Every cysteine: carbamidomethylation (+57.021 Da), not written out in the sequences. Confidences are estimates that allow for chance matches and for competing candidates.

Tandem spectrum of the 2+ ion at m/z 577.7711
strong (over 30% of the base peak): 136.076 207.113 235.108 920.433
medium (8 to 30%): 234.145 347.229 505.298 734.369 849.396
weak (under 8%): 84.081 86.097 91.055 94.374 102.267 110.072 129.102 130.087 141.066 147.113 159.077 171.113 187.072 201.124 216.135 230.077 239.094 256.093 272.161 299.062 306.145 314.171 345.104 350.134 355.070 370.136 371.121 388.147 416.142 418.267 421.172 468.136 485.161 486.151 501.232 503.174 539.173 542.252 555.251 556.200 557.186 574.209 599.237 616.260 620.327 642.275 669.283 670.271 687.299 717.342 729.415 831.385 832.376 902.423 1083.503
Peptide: AYADNDSAISK 99%
Elemental formula: C48H75N13O20
Error: +2.2 ppm
Share of listed intensity explained: 86%
Bond coverage: 10 of 10
Observed mass: 1153.528 Da
Order taken from the database: none
Fragment matches: 84.081 is imm(K-NH3), 86.097 is imm(L/I), 129.102 is y1-H2O, 130.087 is y1-NH3, 136.076 is imm(Y), 141.066 is internal SA-H2O, 147.113 is y1, 159.077 is internal SA, 187.072 is internal AD, 201.124 is internal IS, 207.113 is a2, 216.135 is y2-H2O, 230.077 is internal DN, 234.145 is y2, 235.108 is b2, 272.161 is internal SAI, 306.145 is b3, 345.104 is internal DND, 347.229 is y3, 350.134 is internal YAD, 388.147 is internal NDSA, 416.142 is internal ADND, 418.267 is y4, 421.172 is b4, 505.298 is y5, 542.252 is y10 2+, 620.327 is y6, 717.342 is y7-NH3, 734.369 is y7, 831.385 is y8-H2O, 832.376 is y8-NH3, 849.396 is y8, 902.423 is y9-H2O, 920.433 is y9, 1083.503 is y10

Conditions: Sample from Segatella baroniae B14. Sample details: strain: B14; material: cells; medium: M2-B. Protein cleavage by trypsin. Note that the data were acquired on Q Exactive HF with HCD fragmentation.